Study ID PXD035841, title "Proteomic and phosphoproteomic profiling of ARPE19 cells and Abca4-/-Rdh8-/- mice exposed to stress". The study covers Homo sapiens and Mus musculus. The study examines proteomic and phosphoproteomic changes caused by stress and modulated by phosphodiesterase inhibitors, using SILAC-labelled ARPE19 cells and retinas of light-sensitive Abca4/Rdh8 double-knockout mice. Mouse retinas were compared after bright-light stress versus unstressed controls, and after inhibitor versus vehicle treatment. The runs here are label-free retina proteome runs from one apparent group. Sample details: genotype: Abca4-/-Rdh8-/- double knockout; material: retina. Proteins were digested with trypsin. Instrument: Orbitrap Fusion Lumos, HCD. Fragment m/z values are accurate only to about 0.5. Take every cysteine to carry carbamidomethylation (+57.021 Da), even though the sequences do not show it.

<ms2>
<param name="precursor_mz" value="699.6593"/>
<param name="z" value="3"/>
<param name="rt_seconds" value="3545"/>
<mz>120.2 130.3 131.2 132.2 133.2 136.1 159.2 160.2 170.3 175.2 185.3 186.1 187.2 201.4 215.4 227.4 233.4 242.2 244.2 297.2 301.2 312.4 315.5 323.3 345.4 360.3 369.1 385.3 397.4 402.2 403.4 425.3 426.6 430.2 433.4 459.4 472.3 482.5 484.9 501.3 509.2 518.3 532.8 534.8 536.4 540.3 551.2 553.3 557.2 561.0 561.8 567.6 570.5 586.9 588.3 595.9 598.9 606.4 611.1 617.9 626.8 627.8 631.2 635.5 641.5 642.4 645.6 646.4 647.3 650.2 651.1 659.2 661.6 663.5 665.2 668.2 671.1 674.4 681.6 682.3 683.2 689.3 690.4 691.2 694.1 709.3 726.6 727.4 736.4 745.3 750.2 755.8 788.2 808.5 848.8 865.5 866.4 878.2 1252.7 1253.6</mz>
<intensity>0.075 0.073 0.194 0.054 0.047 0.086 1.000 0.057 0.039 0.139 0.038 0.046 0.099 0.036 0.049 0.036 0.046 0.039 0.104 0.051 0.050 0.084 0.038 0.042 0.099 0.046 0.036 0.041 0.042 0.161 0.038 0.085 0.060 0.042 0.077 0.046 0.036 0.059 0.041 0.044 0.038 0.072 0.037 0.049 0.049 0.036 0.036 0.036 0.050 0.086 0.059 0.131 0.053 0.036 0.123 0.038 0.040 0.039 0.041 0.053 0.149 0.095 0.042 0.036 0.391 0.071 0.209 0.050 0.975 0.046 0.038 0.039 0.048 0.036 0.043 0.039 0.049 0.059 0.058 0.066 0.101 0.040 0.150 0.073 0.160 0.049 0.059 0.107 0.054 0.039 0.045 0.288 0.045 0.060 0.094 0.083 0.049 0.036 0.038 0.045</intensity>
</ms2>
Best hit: ENEHHAFTCRVAGGSATPR
Reliability: fairly high
Modifications: only the fixed ones
Formula: C86H133N31O29S
Calculated mass: 2095.9606 Da
Mass error: -2.2 ppm
Intensity explained: 33%
Bonds covered: 6 of 18
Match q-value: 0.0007
Source protein: Transmembrane protein 25 (Tmem25, Q9DCF1)
Order not fixed by the main ion series: E1-N2, E3-H5, A6-F7, T8-A12, G14-P18
Ions assigned: y(1) at 175.2, y(6) at 588.3, y(7) at 645.6, b(2) at 244.2, b(5) at 647.3, b(7) at 865.5, b(13)²⁺ at 755.8, y(3)²⁺ or b(3)²⁺ at 187.2, b(10)²⁺ or b(18)³⁺ at 641.5, y(13)²⁺ or a(6) at 690.4, precursor-H2O³⁺ at 694.1, Imm-F at 120.2, y(7) 13C at 646.4, b(7) 13C at 866.4